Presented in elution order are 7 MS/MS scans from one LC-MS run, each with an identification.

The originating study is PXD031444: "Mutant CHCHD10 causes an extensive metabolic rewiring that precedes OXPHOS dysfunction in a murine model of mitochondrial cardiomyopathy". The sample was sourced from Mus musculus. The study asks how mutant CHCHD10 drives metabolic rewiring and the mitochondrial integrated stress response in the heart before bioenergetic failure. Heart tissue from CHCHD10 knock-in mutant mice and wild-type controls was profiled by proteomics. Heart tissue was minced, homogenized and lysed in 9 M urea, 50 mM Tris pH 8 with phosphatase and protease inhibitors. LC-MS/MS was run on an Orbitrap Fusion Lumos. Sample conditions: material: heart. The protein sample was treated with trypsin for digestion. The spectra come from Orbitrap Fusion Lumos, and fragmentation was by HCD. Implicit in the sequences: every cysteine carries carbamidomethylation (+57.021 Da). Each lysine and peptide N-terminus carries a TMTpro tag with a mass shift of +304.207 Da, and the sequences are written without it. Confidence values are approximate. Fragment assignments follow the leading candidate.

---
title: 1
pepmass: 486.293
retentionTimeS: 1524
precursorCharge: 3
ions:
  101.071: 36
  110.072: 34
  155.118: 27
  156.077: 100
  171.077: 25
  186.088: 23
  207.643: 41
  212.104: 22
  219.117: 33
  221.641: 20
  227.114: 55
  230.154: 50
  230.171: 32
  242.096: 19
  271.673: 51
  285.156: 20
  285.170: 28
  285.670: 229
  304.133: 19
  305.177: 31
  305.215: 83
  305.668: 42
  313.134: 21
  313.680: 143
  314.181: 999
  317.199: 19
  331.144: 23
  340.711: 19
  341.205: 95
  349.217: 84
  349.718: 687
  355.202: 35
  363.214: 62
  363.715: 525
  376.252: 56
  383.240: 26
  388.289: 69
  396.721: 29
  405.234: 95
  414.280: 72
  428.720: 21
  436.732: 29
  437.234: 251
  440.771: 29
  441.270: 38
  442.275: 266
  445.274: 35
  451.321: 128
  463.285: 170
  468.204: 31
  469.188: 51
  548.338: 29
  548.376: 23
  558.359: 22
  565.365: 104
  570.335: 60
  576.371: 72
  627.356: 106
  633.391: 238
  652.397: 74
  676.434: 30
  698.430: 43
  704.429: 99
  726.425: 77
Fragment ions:
305.215: whole tag
376.252: b1
445.274: b2-H2O
451.321: y1
463.285: b2
548.338: y2-NH3
548.376: a3
558.359: b3-H2O
565.365: y2
576.371: b3
633.391: b4
652.397: y3
676.434: a5
704.429: b5
Top hit: ASIGATSNK (high)
Modified residues: only the fixed ones
Observed mass: 1455.857 Da

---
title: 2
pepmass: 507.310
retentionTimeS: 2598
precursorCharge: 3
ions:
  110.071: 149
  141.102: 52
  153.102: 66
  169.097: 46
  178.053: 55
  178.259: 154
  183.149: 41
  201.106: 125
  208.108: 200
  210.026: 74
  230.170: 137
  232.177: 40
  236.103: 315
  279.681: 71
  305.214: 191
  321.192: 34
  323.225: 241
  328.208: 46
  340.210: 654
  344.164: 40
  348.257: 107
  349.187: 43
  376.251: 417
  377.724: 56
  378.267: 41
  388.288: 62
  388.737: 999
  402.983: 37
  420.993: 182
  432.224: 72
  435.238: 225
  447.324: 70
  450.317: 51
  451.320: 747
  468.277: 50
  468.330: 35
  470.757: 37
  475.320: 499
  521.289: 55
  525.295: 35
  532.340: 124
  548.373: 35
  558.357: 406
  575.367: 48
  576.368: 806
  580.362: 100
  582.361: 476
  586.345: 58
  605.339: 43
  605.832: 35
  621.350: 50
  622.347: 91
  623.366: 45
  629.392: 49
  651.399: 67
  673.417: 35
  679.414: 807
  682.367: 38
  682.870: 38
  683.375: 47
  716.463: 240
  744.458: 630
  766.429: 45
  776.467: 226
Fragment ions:
141.102: internal PA-CO
169.097: internal PA
305.214: whole tag
340.210: y3^2
348.257: a1
376.251: b1
388.737: y4^2
447.324: a2
451.320: y1
475.320: b2
548.373: a3
558.357: b3-H2O
576.368: b3
582.361: y2
673.417: b4
679.414: y3
716.463: a5
744.458: b5
776.467: y4
Top hit: AVTPAPPMK (high)
Modified residues: only the fixed ones
Observed mass: 1518.908 Da

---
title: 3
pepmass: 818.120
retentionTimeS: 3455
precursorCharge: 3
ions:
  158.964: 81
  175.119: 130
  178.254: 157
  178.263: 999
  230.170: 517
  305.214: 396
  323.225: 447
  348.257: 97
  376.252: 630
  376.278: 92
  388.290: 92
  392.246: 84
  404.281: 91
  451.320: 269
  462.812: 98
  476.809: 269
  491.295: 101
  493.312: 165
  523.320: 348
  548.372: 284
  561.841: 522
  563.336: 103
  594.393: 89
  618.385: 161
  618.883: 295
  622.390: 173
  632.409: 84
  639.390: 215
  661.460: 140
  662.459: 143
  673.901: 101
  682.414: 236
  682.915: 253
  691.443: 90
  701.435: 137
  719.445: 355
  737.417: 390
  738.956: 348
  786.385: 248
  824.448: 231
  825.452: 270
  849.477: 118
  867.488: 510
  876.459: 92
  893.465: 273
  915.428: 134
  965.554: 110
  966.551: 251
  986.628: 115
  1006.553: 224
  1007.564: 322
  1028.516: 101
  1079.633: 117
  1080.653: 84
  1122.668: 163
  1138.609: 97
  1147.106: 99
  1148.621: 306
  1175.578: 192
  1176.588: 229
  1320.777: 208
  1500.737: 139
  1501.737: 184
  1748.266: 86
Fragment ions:
175.119: y1
305.214: whole tag
392.246: b1
476.809: b3^2
639.390: b6^2
786.385: y7
915.428: y8
1028.516: y9
1175.578: y10
1176.588: y10 isotope
1500.737: y13
1501.737: y13 isotope
Top hit: SKQPLDFIEGNQNTPR (fairly high)
Modified residues: only the fixed ones
Observed mass: 2451.338 Da

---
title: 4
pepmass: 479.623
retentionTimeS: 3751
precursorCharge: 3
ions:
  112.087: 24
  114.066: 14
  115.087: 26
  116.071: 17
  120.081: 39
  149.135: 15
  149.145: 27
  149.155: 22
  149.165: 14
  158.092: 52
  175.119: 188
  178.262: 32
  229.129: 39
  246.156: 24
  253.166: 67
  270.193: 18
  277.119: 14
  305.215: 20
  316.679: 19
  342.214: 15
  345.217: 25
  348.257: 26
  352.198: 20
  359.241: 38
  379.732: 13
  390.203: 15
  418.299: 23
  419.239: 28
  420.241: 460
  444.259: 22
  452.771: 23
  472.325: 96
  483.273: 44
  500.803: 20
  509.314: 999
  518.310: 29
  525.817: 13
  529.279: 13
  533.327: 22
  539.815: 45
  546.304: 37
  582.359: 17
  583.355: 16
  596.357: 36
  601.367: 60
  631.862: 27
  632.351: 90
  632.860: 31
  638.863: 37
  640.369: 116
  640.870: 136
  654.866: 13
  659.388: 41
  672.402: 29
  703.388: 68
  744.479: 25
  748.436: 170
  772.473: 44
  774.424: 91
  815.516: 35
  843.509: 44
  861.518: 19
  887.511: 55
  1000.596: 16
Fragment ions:
112.087: imm(R-NH3)
120.081: imm(F)
158.092: y1-NH3
175.119: y1
229.129: y2-NH3
246.156: y2
270.193: internal IR
277.119: internal FE
305.215: whole tag
342.214: y3-NH3
345.217: b3^2
359.241: y3
390.203: internal FEL
420.241: b1
444.259: y7-NH3^2
452.771: y7^2
472.325: y4
483.273: b5^2
500.803: y8-NH3^2
509.314: y8^2
533.327: b2
539.815: b6^2
546.304: internal IRFE
583.355: y5-H2O
596.357: b7^2
601.367: y5
672.402: b3-NH3
748.436: y6
887.511: y7-NH3
1000.596: y8-NH3
Top hit: DIRFELLAR (high)
Modified residues: only the fixed ones
Observed mass: 1435.847 Da

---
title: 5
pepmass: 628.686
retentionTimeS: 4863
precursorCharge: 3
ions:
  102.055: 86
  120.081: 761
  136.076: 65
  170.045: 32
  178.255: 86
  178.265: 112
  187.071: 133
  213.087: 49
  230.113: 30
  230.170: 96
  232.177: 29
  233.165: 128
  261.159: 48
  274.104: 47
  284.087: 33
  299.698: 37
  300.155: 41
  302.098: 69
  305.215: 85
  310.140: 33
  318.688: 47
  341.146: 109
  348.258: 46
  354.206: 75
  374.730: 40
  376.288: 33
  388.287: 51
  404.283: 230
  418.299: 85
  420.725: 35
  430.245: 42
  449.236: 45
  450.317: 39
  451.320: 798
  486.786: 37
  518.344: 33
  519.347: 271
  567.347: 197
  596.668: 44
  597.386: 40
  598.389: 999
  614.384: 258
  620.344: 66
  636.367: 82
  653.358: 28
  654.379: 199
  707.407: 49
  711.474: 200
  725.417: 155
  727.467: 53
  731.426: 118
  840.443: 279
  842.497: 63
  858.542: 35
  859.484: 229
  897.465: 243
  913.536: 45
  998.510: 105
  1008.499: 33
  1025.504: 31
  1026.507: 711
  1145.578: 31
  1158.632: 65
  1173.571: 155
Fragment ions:
102.055: imm(E)
120.081: imm(F)
136.076: imm(Y)
187.071: internal AD
233.165: internal FL-CO
261.159: internal FL
274.104: internal SAD
284.087: internal DGE-H2O
299.698: y2^2
302.098: internal DGE
305.215: whole tag
376.288: a1
404.283: b1
451.320: y1
567.347: b2
598.389: y2
636.367: b3-H2O
654.379: b3
707.407: b4-H2O
711.474: y3
725.417: b4
840.443: b5
858.542: y4
897.465: b6
998.510: a7
1008.499: b7-H2O
1026.507: b7
1145.578: a8
1173.571: b8
Top hit: VYSADGEFLFK (high)
Modified residues: only the fixed ones
Observed mass: 1883.036 Da

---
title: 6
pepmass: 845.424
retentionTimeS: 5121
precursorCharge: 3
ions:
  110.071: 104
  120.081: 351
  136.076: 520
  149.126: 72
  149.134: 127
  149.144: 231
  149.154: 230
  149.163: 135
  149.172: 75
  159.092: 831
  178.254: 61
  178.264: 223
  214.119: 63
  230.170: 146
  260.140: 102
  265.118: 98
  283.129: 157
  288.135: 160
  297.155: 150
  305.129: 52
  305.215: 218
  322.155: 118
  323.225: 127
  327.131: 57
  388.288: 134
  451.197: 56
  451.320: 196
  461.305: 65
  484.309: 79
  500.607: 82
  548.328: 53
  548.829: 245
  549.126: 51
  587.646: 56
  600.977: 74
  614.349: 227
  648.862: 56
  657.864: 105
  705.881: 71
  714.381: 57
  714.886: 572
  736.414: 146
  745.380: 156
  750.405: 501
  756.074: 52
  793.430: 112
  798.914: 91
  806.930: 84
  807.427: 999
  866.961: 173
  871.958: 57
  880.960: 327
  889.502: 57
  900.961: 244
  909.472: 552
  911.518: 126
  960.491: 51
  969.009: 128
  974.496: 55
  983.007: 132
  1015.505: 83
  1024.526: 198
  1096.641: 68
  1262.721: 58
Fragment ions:
120.081: imm(F)
136.076: imm(Y)
159.092: imm(W)
260.140: internal TW-CO
265.118: y2-H2O
283.129: y2
288.135: internal TW
305.215: whole tag
451.197: y3-H2O
484.309: b3^2
548.829: b4^2
614.349: b5^2
648.862: b6-H2O^2
657.864: b6^2
705.881: b7-H2O^2
714.886: b7^2
750.405: b8^2
798.914: b9-NH3^2
807.427: b9^2
871.958: b10-H2O^2
880.960: b10^2
900.961: b11-NH3^2
909.472: b11^2
974.496: b12-NH3^2
983.007: b12^2
1024.526: b13-H2O^2
1096.641: b4
Top hit: TKEEMSNANFGFTWYT (high)
Modified residues: only the fixed ones
Observed mass: 2533.250 Da

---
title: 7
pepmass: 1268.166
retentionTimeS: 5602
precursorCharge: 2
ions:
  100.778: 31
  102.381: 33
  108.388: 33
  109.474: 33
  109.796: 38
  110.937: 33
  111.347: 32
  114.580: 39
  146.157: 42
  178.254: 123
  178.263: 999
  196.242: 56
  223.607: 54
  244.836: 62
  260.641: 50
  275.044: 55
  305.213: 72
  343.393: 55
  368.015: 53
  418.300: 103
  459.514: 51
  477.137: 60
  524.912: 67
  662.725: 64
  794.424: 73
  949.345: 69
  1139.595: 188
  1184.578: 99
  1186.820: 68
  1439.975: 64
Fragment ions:
305.213: whole tag
418.300: b1
794.424: b4
1139.595: y7
1184.578: b7
Top hit: LMMNNEFIVPMTEETK (fairly high)
Modified residues: only the fixed ones
Observed mass: 2534.317 Da